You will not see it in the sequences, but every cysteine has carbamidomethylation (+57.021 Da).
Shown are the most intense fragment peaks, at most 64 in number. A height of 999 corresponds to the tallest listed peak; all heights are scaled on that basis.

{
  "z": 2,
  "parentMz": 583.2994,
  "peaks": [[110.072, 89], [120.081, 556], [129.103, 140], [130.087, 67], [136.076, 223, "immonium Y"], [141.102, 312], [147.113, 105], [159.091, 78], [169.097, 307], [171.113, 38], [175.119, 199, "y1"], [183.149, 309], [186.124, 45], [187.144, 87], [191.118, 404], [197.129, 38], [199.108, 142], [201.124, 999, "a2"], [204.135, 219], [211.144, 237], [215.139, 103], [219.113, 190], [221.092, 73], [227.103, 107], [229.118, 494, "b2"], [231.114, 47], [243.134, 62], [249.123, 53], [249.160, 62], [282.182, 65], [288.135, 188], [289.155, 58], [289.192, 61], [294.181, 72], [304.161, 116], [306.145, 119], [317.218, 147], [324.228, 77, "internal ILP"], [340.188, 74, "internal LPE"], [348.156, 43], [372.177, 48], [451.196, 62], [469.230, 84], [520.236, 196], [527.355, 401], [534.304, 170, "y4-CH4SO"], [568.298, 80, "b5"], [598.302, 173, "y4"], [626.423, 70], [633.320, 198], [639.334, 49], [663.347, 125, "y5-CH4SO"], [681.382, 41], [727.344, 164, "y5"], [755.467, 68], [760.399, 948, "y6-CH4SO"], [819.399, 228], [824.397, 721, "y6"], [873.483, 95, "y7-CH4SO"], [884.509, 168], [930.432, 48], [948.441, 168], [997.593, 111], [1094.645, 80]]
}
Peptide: DILPEYM[+15.9949]IR, 90% / DILPEYM[+15.9949]LR, 5%
The I/L forms fit the peaks equally well.
Mods: oxidation on M7
Formula: C52H84N12O16S
Theoretical neutral mass: 1164.5849 Da
Explained intensity: 40%
Bonds covered: 5 of 8
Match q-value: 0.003

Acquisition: The study covers Spodoptera frugiperda and Trichoplusia ni. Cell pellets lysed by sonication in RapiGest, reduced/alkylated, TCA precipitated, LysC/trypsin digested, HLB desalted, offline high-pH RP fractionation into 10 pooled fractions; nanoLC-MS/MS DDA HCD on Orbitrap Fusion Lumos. Sample details: strain: Sf21; material: cells; extract: tryptic peptides, high pH reversed-phase prefractionated; method: MaxQuant Andromeda peak list, HCD FTMS. The proteins were cleaved with trypsin. Fragment m/z values are singly charged equivalents where a charge could be assigned, and as recorded otherwise.